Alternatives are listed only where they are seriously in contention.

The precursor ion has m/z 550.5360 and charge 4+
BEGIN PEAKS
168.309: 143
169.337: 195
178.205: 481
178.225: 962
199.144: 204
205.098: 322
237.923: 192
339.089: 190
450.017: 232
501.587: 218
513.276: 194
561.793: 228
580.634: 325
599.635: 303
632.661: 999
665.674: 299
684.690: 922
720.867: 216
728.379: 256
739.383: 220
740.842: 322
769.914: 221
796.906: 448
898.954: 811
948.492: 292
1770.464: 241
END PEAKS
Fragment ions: 728.379 y12^2; 796.906 y13^2 +H; 580.634 y14^3 +F; 898.954 y15^2 +G; 599.635 y15^3; 948.492 y16^2 +V; 632.661 y16^3; 665.674 y17^3 +V; 684.690 y18^3 +G; 205.098 b2 +FG; 199.144 int VV
Potential peptides: {"FGVVGFHESLSHELK(+114.04)AAEK": "50%", "FGVVGFHESLSHELKAAEK(+114.04)": "40%"}
Too few site-determining ions to place the modification firmly.
Measured neutral mass: 2198.115 Da

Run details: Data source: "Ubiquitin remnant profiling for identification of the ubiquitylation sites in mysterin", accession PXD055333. The sample originates from Homo sapiens. The sample: strain: HEK293T; material: cells; genotype: mysterin RING finger mutant (H4014N) overexpression; extract: K-ε-GG ubiquitin remnant peptide enrichment. Proteolytic enzyme: trypsin. Instrument: Orbitrap Fusion Lumos (fragmentation by HCD).